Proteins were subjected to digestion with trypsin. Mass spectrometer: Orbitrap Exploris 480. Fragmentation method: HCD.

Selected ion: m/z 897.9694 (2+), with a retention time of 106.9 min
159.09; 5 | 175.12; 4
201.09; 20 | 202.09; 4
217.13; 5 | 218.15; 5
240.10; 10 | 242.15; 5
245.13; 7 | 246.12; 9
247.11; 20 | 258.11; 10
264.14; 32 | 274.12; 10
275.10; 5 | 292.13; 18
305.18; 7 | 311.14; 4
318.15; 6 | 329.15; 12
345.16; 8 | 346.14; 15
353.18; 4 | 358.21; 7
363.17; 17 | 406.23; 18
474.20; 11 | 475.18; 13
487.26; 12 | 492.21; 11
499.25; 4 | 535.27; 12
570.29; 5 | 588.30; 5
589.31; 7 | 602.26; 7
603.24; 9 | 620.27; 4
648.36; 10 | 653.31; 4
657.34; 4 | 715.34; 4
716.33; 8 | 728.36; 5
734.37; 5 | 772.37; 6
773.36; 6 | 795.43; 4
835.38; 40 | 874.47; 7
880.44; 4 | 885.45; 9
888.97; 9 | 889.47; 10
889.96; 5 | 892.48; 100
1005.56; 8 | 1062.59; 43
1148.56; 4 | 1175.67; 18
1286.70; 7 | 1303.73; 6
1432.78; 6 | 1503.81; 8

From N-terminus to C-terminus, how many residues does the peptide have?
16 residues in total.

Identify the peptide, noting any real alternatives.
QYAEQLGIPFLETSAK (confident, 99%)

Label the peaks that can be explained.
201.09,int AE
217.13,int PF-CO
218.15,y2
240.10,int EQ-H2O
242.15,int QL
245.13,int PF
258.11,int EQ
264.14,a2
274.12,b2-H2O
275.10,b2-NH3
292.13,b2
305.18,y3
311.14,int AEQ-H2O
329.15,int AEQ
345.16,b3-H2O
346.14,b3-NH3
358.21,int IPF
363.17,b3
406.23,y4
474.20,b4-H2O
475.18,b4-NH3
487.26,int PFLE
492.21,b4
535.27,y5
588.30,int PFLET
602.26,b5-H2O
603.24,b5-NH3
620.27,b5
648.36,y6
715.34,b6-H2O
716.33,b6-NH3
772.37,b7-H2O
773.36,b7-NH3
795.43,y7
874.47,y8-H2O
885.45,b8-H2O
888.97,prec-H2O++
889.47,prec-H2O++ iso1
892.48,y8
1005.56,y9
1062.59,y10
1175.67,y11
1286.70,y12-NH3
1303.73,y12
1432.78,y13
1503.81,y14